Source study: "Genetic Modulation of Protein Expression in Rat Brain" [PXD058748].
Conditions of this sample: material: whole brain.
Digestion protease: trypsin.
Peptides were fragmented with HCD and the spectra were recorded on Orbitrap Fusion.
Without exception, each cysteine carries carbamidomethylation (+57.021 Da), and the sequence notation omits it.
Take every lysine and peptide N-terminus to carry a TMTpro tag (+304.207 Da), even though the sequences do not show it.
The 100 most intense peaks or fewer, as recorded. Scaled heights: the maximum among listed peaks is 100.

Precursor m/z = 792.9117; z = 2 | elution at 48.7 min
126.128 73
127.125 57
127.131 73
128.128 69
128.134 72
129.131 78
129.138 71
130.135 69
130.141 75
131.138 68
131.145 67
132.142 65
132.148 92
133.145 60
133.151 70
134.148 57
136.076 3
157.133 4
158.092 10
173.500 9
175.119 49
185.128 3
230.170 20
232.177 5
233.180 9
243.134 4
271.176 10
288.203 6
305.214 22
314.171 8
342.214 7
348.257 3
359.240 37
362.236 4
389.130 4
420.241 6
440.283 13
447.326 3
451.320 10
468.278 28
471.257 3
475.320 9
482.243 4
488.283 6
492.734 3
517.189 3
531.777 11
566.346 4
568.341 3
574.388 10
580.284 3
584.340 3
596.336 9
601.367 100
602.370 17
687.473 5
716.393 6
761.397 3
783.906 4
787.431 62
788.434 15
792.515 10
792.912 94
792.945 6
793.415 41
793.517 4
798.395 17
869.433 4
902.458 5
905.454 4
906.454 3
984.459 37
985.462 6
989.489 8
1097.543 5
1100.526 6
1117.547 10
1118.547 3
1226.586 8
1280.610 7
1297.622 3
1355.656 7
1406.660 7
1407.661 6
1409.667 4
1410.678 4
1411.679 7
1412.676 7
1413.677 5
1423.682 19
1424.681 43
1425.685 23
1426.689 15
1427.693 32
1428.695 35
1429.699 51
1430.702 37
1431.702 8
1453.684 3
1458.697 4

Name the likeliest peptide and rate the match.
YQSDADLEALR
Estimated probability: 99%
Runners-up: nothing close

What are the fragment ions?
175.12 -> y1 | 288.20 -> y2 | 359.24 -> y3 | 488.28 -> y4 | 601.37 -> y5 | 716.39 -> y6 | 787.43 -> y7 | 902.46 -> y8 | 989.49 -> y9 | 1117.55 -> y10 | 468.28 -> b1 | 596.34 -> b2 | 798.40 -> b4 | 869.43 -> b5 | 984.46 -> b6 | 1097.54 -> b7 | 1226.59 -> b8 | 1297.62 -> b9 | 158.09 -> y1-17 | 271.18 -> y2-17 | 342.21 -> y3-17 | 471.26 -> y4-17 | 584.34 -> y5-17 | 1100.53 -> y10-17 | 440.28 -> a1 | 568.34 -> a2 | 783.91 -> precursor-18(2+) | 792.91 -> precursor(2+) | 157.13 -> int(AL-28) | 185.13 -> int(AL) | 243.13 -> int(LE) | 314.17 -> int(LEA) | 389.13 -> int(SDAD) | 136.08 -> Y immonium | 305.21 -> tag ion | 126.13 -> reporter ion | 127.13 -> reporter ion | 127.13 -> reporter ion | 128.13 -> reporter ion | 128.13 -> reporter ion | 129.13 -> reporter ion | 129.14 -> reporter ion | 130.14 -> reporter ion | 130.14 -> reporter ion | 131.14 -> reporter ion | 131.15 -> reporter ion | 132.14 -> reporter ion | 132.15 -> reporter ion | 133.15 -> reporter ion | 133.15 -> reporter ion | 134.15 -> reporter ion | 602.37 -> y5+i | 788.43 -> y7+i | 793.42 -> precursor(2+)+i | 985.46 -> b6+i | 1118.55 -> y10+i